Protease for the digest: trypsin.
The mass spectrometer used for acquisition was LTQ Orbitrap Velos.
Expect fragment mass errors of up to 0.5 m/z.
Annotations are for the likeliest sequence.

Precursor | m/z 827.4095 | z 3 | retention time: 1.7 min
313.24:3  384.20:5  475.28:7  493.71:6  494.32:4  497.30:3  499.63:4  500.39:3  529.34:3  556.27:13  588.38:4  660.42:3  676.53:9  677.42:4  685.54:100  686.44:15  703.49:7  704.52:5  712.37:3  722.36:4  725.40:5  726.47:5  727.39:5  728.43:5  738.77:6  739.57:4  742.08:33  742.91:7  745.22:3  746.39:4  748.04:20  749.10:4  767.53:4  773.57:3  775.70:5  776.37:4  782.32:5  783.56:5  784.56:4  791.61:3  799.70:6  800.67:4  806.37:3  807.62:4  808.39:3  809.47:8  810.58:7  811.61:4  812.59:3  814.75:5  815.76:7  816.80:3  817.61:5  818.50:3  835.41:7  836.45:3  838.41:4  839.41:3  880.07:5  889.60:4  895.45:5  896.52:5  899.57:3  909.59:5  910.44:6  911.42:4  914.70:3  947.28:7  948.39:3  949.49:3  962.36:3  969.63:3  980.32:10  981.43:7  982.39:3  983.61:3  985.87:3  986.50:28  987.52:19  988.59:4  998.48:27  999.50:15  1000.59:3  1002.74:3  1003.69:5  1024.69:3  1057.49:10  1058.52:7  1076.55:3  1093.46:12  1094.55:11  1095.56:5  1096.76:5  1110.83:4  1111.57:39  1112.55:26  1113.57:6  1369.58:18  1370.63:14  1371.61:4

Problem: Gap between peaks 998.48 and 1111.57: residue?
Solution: Between the peaks lies a gap of 113.09, matching leucine or isoleucine (L/I), for which the residue mass is 113.08.

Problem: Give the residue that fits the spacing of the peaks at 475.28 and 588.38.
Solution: For a gap of 113.10, the match is leucine or isoleucine (L/I), with residue mass 113.08.

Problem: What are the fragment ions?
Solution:
475.28  y3 +WNR
588.38  y4 +L
986.50  y7 +PWD
1057.49  y8 +A
1369.58  y11 +PSQ
685.54  y11^2+
742.08  y12^2+ +I
980.32  y16^2+
722.36  b6
835.41  b7 +L
998.48  b8 +Y
1111.57  b9 +I
556.27  b9^2+
748.04  b13^2+
676.53  y11-18^2+
836.45  b7 isotope
987.52  y7 isotope
999.50  b8 isotope
1058.52  y8 isotope
1112.55  b9 isotope
1370.63  y11 isotope

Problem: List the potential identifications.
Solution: QEYTSLLYIPSQAPWDLWNR
Assignment confidence: 0.99